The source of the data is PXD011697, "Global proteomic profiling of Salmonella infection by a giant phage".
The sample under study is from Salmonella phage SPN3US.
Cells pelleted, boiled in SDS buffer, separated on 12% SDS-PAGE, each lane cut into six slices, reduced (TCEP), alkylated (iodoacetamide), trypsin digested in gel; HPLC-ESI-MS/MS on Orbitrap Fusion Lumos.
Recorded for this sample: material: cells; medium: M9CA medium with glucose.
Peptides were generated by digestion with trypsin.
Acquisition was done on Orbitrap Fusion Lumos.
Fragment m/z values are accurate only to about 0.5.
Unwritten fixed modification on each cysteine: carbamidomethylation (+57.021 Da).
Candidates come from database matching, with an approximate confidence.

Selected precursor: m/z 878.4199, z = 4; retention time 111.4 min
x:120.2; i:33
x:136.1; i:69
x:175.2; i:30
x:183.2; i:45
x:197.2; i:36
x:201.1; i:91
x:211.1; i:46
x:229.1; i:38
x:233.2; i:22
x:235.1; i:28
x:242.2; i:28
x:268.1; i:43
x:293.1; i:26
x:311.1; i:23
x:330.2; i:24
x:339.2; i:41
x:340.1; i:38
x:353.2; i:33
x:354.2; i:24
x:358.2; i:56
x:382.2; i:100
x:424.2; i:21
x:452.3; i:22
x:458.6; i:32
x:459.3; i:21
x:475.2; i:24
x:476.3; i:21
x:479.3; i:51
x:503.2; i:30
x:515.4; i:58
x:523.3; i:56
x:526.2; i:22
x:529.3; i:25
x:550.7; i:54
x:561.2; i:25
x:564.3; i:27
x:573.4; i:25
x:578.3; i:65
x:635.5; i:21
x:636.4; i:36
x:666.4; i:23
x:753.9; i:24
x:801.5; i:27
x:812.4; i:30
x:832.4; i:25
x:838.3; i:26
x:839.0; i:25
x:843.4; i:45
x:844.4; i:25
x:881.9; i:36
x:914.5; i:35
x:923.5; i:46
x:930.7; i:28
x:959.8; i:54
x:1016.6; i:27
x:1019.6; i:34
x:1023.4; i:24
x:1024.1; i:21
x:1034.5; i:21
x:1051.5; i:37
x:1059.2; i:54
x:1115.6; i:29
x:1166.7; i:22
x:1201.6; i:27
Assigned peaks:
m/z 175.2: y1 +R
m/z 476.3: y4 +GED
m/z 843.4: y7 +GYF
m/z 914.5: y8 +A
m/z 1051.5: y9 +H
m/z 526.2: y9^2+
m/z 753.9: y13^2+
m/z 923.5: y16^2+ +HSD
m/z 1023.4: y18^2+ +SL
m/z 1059.2: y19^2+ +A
m/z 1201.6: y22^2+ +ATL
m/z 801.5: y22^3+
m/z 881.9: y24^3+ +LQ
m/z 959.8: y26^3+ +SF
m/z 229.1: b2 +EV
m/z 358.2: b3 +E
m/z 211.1: b2-H2O
m/z 503.2: b4-H2O
m/z 201.1: a2
m/z 330.2: a3
m/z 120.2: immonium F
m/z 136.1: immonium Y
m/z 844.4: y7 isotope
Putative peptide: EVEYLSFLQATLASLHSDNQNVHAGYFGEDR (confidence 0.99)
Matched intensity: 40%
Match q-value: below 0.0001
Observed mass: 3509.650 Da